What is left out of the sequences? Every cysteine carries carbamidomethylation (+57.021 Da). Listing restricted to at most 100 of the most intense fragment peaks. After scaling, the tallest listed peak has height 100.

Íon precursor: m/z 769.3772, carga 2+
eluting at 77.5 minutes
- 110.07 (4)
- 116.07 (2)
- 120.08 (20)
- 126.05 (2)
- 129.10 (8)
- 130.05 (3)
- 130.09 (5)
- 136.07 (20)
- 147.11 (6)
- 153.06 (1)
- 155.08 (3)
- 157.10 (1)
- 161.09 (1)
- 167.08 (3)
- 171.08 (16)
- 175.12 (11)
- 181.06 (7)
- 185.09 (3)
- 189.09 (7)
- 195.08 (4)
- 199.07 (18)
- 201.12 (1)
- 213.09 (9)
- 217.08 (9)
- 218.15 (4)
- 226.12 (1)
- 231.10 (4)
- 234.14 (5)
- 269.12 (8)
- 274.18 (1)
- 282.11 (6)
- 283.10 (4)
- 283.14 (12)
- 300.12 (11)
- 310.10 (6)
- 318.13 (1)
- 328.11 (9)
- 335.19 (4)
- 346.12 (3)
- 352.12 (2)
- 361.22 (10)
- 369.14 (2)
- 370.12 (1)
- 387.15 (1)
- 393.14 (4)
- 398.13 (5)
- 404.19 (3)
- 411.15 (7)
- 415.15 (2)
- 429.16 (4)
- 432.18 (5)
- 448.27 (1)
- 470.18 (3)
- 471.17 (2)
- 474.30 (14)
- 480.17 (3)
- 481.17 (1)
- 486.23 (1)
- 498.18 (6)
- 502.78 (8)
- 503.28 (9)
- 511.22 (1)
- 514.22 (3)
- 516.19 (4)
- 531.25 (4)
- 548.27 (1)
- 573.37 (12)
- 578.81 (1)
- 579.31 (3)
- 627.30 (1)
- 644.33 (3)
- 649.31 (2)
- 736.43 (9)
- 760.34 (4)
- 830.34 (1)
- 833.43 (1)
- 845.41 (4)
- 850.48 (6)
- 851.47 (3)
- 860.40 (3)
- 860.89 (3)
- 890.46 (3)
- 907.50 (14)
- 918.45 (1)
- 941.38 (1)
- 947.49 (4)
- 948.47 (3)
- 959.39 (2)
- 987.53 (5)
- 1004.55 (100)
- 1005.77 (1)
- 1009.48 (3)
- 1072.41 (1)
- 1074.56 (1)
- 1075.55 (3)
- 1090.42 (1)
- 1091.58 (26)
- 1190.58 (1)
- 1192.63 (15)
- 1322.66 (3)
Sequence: ESETSPGNYVLSVR (0.99)
Chemical formula: C65H104N18O25
Calculated mass: 1536.7420 Da
Precursor mass error: -1.4 ppm
Share of listed intensity explained: 61%
Bond coverage: 12 of 13
Organism: Mytilus edulis
Observed mass: 1536.740 Da
Residues the ladder does not order: E1-S2
Marked peaks: 136.07 immonium Y, 155.08 internal PG, 157.10 internal SP-CO, 167.08 internal SP-H2O, 175.12 y1, 185.09 internal SP, 189.09 a2, 199.07 b2-H2O, 201.12 internal LS, 213.09 internal ET-H2O, 217.08 b2, 231.10 internal ET, 269.12 internal PGN, 274.18 y2, 318.13 a3, 328.11 b3-H2O, 346.12 b3, 361.22 y3, 429.16 b4-H2O, 432.18 internal PGNY, 474.30 y4, 502.78 y9++, 503.28 y9++ iso1, 516.19 b5-H2O, 531.25 internal PGNYV, 573.37 y5, 644.33 internal PGNYVL, 736.43 y6, 850.48 y7, 890.46 y8-NH3, 907.50 y8, 987.53 y9-NH3, 1004.55 y9, 1074.56 y10-NH3, 1091.58 y10, 1192.63 y11

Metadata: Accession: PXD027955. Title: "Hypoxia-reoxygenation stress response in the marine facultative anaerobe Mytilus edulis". Taxonomy: Mytilus edulis. Recorded for this sample: material: digestive gland mitochondria; extract: phosphoprotein enrichment; treatment: normoxic control. Protein cleavage by trypsin. Run on Q Exactive.